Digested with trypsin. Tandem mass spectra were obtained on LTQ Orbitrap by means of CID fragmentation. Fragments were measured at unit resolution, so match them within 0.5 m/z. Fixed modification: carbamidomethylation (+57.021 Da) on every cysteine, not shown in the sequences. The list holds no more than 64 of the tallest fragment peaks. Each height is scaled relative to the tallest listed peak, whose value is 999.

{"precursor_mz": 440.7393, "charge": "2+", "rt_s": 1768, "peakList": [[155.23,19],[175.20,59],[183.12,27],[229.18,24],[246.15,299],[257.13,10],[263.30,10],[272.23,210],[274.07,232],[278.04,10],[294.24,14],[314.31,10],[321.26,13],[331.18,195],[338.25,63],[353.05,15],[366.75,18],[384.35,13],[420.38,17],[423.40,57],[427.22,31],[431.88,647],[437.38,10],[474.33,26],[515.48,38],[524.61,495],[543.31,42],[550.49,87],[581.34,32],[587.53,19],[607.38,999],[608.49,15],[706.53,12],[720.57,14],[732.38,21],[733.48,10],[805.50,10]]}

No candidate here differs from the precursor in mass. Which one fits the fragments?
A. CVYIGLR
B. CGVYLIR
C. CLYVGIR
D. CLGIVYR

(D)
Matches among the b and y ions: 5 for A, 3 for B, 6 for C and 10 for D.

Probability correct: 99%
Fragment matches: 175.20 [y1], 338.25 [y2], 550.49 [y4], 607.38 [y5], 274.07 [b2], 331.18 [b3], 543.31 [b5], 427.22 [b4-NH3], 246.15 [a2], 431.88 [prec-H2O^2+], 608.49 [y5 isotope]